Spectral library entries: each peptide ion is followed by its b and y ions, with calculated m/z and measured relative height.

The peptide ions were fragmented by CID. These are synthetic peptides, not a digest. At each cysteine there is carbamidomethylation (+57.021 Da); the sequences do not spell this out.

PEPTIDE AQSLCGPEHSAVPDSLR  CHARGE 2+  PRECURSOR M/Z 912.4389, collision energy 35
287.14	3	b3
288.20	6	y2
375.24	39	y3
400.22	3	b4
490.26	7	y4
491.26	2	y9++
534.23	3	b10++
555.78	3	y10++
560.25	2	b5
587.31	100	y5
604.31	5	y11++
617.27	7	b6
619.29	5	b12++
686.38	12	y6
712.83	10	y13++
714.32	5	b7
725.33	4	b14++
757.42	21	y7
769.38	16	y14++
812.89	33	y15++
825.38	8	b16++
843.37	9	b8
844.45	31	y8
980.43	21	b9
981.51	26	y9
1067.46	17	b10
1110.55	7	y10
1138.49	19	b11
1207.61	19	y11
1237.56	100	b12
1264.63	35	y12
1334.62	4	b13
1424.66	12	y13
1449.64	20	b14
1536.67	2	b15
1537.74	1	y14
1624.77	5	y15
1649.76	3	b16

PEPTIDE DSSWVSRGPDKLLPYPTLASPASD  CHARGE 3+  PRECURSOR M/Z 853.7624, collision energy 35
290.10	1	b3
292.11	1	y3
389.17	14	y4
438.20	1	b8++
476.18	8	b4
476.20	8	y5
544.24	1	b10++
547.24	2	y6
575.25	1	b5
608.29	1	b11++
660.32	1	y7
662.28	1	b6
664.83	5	b12++
721.38	33	b13++
761.37	1	y8
769.90	1	b14++
794.42	5	y15++
818.38	5	b7
842.94	2	y16++
858.42	1	y9
871.45	1	y17++
875.40	1	b8
899.96	2	b16++
949.50	1	y18++
950.48	6	b17++
972.45	2	b9
993.02	5	y19++
1007.03	15	b18++
1021.48	1	y10
1042.54	43	b19++
1042.55	43	y20++
1086.06	100	b20++
1087.48	21	b10
1118.54	12	y11
1134.59	2	b21++
1135.59	5	y21++
1170.11	27	b22++
1179.11	1	y22++
1213.62	2	b23++
1215.58	1	b11
1231.62	1	y12
1328.66	1	b12
1344.70	1	y13
1441.74	1	b13
1472.80	1	y14

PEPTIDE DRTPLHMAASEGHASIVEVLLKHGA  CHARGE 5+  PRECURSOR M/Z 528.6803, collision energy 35
187.10	3	b3++
206.62	1	y4++
213.47	6	y6+++
235.62	2	b4++
246.49	1	y7+++
263.16	4	y5++
272.14	2	b2
284.14	33	y3
284.48	33	b7+++
289.51	2	y8+++
292.16	1	b5++
308.16	2	b8+++
319.70	13	y6++
322.53	1	y9+++
360.69	24	b6++
360.85	24	b10+++
369.24	26	y7++
373.18	3	b3
389.24	2	y11+++
412.23	20	y4
426.21	20	b7++
433.76	4	y8++
458.60	10	y13+++
468.55	41	b13+++
470.24	10	b4
483.29	18	y9++
492.23	33	b14+++
497.25	25	b9++
520.62	8	y15+++
521.24	2	b15+++
539.83	4	y10++
540.77	5	b10++
549.63	14	y16+++
573.31	17	y17+++
583.32	45	b5
583.35	45	y11++
596.99	50	y18+++
605.29	27	b11++
618.87	37	y12++
633.80	24	b12++
634.98	100	b18+++
638.40	42	y6
640.67	26	y19+++
668.00	18	b19+++
686.36	27	y20+++
687.40	13	y13++
702.33	8	b13++
705.69	5	b20+++
715.91	7	y14++
720.38	16	b6
737.47	14	y7
737.85	14	b14++
743.39	6	b21+++
756.40	3	y22+++
780.43	2	y15++
781.36	11	b15++
790.09	1	y23+++
823.95	6	y16++
837.90	27	b16++
850.78	2	b24+++
851.42	2	b7
859.47	7	y17++
866.51	4	y8
887.44	17	b17++
894.98	4	y18++
922.46	1	b8
951.96	32	b18++
960.50	1	y19++
965.58	1	y9
993.49	1	b9
1001.49	5	b19++
1058.04	1	b20++
1078.66	1	y10
1080.53	1	b10
1085.58	1	y21++
1114.58	1	b21++
1165.69	1	y11
1184.63	1	y23++
1209.57	1	b11
1236.73	1	y12
1266.59	1	b12
1403.65	1	b13

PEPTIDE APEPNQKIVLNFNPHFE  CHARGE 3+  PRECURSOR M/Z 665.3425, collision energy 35
216.60	1	y3++
265.12	1	y4++
295.13	6	y2
298.14	8	b3
322.15	1	y5++
383.20	2	b7++
395.19	2	b4
395.68	2	y6++
432.19	14	y3
439.74	7	b8++
452.70	3	y7++
489.27	8	b9++
509.24	6	b5
509.24	6	y8++
529.24	26	y4
545.82	12	b10++
558.78	7	y9++
602.84	7	b11++
615.32	5	y10++
637.29	13	b6
643.28	27	y5
676.37	5	b12++
679.37	3	y11++
733.39	11	b13++
743.40	2	y12++
765.39	7	b7
781.92	3	b14++
790.35	23	y6
800.42	5	y13++
848.94	100	y14++
850.45	28	b15++
878.47	5	b8
904.39	45	y7
913.47	17	y15++
923.98	5	b16++
961.99	2	y16++
977.54	9	b9
1017.48	19	y8
1090.63	3	b10
1116.55	7	y9
1204.67	1	b11
1229.63	1	y10
1351.74	1	b12
1357.73	1	y11
1465.78	1	b13
1599.83	1	y13

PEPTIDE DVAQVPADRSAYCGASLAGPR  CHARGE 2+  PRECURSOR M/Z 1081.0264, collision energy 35
329.19	1	y3
400.23	1	y4
414.20	2	b4
513.27	3	b5
513.31	3	y5
520.26	2	b10++
526.25	1	y10++
600.35	2	y6
605.29	1	y12++
610.32	1	b6
671.38	1	y7
681.36	1	b7
683.34	58	y13++
717.33	1	b13++
728.40	3	y8
740.85	2	y14++
776.37	1	y15++
781.36	1	b15++
796.38	1	b8
824.87	8	b16++
824.90	8	y16++
874.43	5	y17++
881.41	1	b17++
888.44	3	y9
938.46	3	y18++
945.44	1	b19++
952.48	2	b9
973.98	5	y19++
993.97	1	b20++
1023.51	100	y20++
1039.52	1	b10
1051.50	3	y10
1110.55	1	b11
1122.54	4	y11
1209.57	9	y12
1273.62	1	b12
1365.67	3	y13
1433.65	1	b13
1480.70	1	y14
1490.67	1	b14
1551.73	1	y15
1561.71	1	b15
1648.74	1	b16
1648.79	1	y16
1747.85	1	y17
1761.82	2	b17
1832.86	2	b18
1889.88	1	b19
1986.93	1	b20

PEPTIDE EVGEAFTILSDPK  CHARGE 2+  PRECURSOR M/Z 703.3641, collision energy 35
229.12	3	b2
244.17	42	y2
286.14	3	b3
359.19	36	y3
387.22	5	y7++
415.18	5	b4
446.22	41	y4
486.22	8	b5
496.28	5	y9++
559.31	81	y5
589.31	17	y11++
633.29	15	b6
638.84	10	y12++
672.39	44	y6
734.34	6	b7
773.44	100	y7
847.42	14	b8
920.51	93	y8
960.50	15	b9
991.55	93	y9
1047.54	27	b10
1120.59	6	y10
1162.56	30	b11
1177.61	41	y11
1259.62	6	b12
1276.68	1	y12

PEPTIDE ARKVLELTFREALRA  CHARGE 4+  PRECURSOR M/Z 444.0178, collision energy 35
152.44	1	b4+++
178.62	1	b3++
180.12	1	y3++
190.14	1	b5+++
228.15	8	b2
228.16	8	b4++
233.15	1	b6+++
239.15	1	y6+++
246.16	1	y2
270.84	49	b7+++
280.16	1	y5++
284.70	7	b5++
288.17	1	y7+++
321.85	1	y8+++
349.22	11	b6++
353.55	3	b9+++
356.24	14	b3
358.21	3	y6++
359.24	6	y3
359.55	6	y9+++
405.58	14	b10+++
405.76	14	b7++
430.28	12	y4
431.75	26	y7++
440.25	1	y11+++
448.60	1	b11+++
455.31	7	b4
456.29	4	b8++
472.28	4	b12+++
473.28	4	y12+++
482.27	46	y8++
509.97	3	b13+++
529.82	14	b9++
538.81	71	y9++
559.32	8	y5
568.39	14	b5
603.34	100	y10++
607.87	1	b10++
659.88	17	y11++
672.39	1	b11++
697.44	4	b6
709.41	2	y12++
715.42	1	y6
764.45	1	b13++
773.46	1	y13++
810.52	1	b7
911.57	1	b8

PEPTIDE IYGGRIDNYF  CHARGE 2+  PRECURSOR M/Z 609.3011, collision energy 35
274.15	1	b5++
277.15	21	b2
329.15	13	y2
334.18	2	b3
391.20	3	b4
414.21	1	y6++
443.19	4	y3
445.23	4	b8++
471.23	3	y8++
526.76	59	b9++
547.30	6	b5
552.76	17	y9++
558.22	2	y4
660.38	7	b6
671.30	3	y5
775.41	11	b7
827.40	2	y6
884.43	4	y7
889.45	27	b8
941.45	100	y8
1052.52	21	b9
1104.51	6	y9

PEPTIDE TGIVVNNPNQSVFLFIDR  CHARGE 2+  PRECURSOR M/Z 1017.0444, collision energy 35
290.15	3	y2
371.23	6	b4
403.23	18	y3
470.30	9	b5
550.30	46	y4
584.34	5	b6
619.83	1	y10++
663.38	27	y5
698.38	11	b7
725.38	4	y12++
782.40	4	y13++
795.44	2	b8
810.45	47	y6
831.93	16	y14++
881.47	16	y15++
909.48	12	b9
909.52	12	y7
938.01	2	y16++
966.52	2	y17++
996.55	22	y8
1037.54	4	b10
1124.57	10	b11
1124.61	10	y9
1223.64	10	b12
1238.65	6	y10
1335.71	100	y11
1370.71	8	b13
1449.75	40	y12
1483.79	14	b14
1563.79	43	y13
1630.86	9	b15
1662.86	11	y14
1743.94	5	b16
1761.93	1	y15
1858.97	3	b17
1932.03	1	y17

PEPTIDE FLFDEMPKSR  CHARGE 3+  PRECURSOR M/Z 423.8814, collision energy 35
131.58	1	y2++
175.12	1	y1
195.63	1	y3++
244.15	1	y4++
261.16	23	b2
262.15	4	y2
309.67	3	y5++
374.19	5	y6++
390.25	1	y3
408.23	1	b3
431.71	3	y7++
487.30	1	y4
505.24	100	y8++
523.26	2	b4
548.26	1	b9++
561.78	10	y9++
618.34	1	y5
652.30	1	b5
747.38	1	y6
783.34	1	b6
862.41	1	y7

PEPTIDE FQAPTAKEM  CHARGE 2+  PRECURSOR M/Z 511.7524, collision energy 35
150.06	1	y1
239.62	1	y4++
276.13	68	b2
279.10	2	y2
338.67	1	y6++
347.17	45	b3
372.71	1	b7++
374.19	1	y7++
407.20	5	y3
437.23	12	b8++
438.22	3	y8++
444.22	1	b4
478.23	2	y4
545.27	1	b5
579.28	2	y5
616.31	5	b6
676.33	81	y6
744.40	5	b7
747.37	100	y7
873.45	10	b8
875.43	1	y8